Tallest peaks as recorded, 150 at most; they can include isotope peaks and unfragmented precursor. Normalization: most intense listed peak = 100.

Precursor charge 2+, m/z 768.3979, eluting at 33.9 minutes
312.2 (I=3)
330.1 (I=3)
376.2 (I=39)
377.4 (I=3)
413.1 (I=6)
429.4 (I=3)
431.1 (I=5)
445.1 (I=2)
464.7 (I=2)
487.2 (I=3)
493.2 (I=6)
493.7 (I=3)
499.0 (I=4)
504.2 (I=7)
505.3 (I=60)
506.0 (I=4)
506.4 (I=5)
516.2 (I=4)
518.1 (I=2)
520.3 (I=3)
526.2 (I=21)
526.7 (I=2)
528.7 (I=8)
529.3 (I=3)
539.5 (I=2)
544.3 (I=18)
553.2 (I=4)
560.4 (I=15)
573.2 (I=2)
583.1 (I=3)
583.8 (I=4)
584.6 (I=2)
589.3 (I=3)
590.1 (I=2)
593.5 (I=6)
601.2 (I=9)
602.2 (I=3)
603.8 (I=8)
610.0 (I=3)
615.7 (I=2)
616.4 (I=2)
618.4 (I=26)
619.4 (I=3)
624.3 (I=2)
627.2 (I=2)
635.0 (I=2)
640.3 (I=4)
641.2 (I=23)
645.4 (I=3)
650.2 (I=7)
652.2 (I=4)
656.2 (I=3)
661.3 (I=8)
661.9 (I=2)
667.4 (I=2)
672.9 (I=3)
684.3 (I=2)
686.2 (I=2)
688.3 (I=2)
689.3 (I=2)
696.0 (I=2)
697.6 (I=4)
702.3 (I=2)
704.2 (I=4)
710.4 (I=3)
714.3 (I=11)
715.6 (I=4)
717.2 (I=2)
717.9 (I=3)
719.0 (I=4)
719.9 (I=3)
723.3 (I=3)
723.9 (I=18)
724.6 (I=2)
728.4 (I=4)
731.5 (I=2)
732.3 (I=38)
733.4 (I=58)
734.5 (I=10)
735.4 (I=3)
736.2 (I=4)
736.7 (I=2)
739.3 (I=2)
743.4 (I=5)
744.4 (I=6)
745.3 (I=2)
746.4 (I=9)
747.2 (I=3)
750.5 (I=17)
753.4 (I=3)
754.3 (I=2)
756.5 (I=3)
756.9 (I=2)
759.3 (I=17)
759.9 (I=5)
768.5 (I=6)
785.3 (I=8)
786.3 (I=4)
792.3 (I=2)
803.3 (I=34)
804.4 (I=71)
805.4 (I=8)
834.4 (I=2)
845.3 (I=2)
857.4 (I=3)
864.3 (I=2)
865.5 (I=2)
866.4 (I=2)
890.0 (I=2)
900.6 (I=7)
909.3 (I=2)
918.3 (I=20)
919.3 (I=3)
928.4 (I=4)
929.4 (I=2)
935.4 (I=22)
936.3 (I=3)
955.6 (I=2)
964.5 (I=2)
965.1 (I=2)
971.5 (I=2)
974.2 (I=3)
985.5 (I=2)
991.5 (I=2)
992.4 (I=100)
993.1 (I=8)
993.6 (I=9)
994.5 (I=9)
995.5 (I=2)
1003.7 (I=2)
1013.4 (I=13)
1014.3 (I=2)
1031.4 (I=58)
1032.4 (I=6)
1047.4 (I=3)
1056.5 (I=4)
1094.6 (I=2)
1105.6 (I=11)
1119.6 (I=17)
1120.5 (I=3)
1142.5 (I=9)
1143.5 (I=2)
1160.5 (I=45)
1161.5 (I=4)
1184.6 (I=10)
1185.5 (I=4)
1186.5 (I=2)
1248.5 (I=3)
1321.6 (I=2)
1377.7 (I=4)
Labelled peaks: 312.2 = b3-H2O, 330.1 = b3, 376.2 = y1, 377.4 = y1 isotope, 413.1 = b4-H2O, 431.1 = b4, 505.3 = y2, 516.2 = a5, 526.2 = b5-H2O, 544.3 = b5, 583.1 = b6-H2O, 601.2 = b6, 602.2 = b6 isotope, 618.4 = y3, 619.4 = y3 isotope, 714.3 = b7-H2O, 732.3 = b7, 733.4 = y4, 734.5 = y4 isotope, 759.3 = prec-H2O++, 785.3 = b8-H2O, 786.3 = b8-H2O isotope, 803.3 = b8, 804.4 = y5, 805.4 = y5 isotope, 918.3 = b9, 919.3 = b9 isotope, 935.4 = y6, 936.3 = y6 isotope, 992.4 = y7, 1013.4 = b10-H2O, 1014.3 = b10-H2O isotope, 1031.4 = b10, 1032.4 = b10 isotope, 1105.6 = y8, 1142.5 = b11-H2O, 1143.5 = b11-H2O isotope, 1160.5 = b11, 1161.5 = b11 isotope
Interpretation: DVDTLGMADIEK[+229.1629]
Match probability: 0.99
Molecular formula: C62[13C]4H111N14[15N]O24S
Theoretical neutral mass: 1534.7752 Da
Matched intensity: 63%
Bond coverage: 9 of 11
Taxon: Escherichia coli
Order not fixed by the main ion series: D1-D3

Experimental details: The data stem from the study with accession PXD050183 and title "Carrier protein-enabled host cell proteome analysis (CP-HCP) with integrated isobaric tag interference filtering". The sample analysed here came from Escherichia coli. Conditions of this sample: strain: DH5-alpha; material: cell lysate digest; medium: LB broth. The digestion used trypsin. The mass spectrometer used was Orbitrap Fusion, with CID as the fragmentation method. Low-resolution MS/MS; allow 0.5 m/z on fragment masses.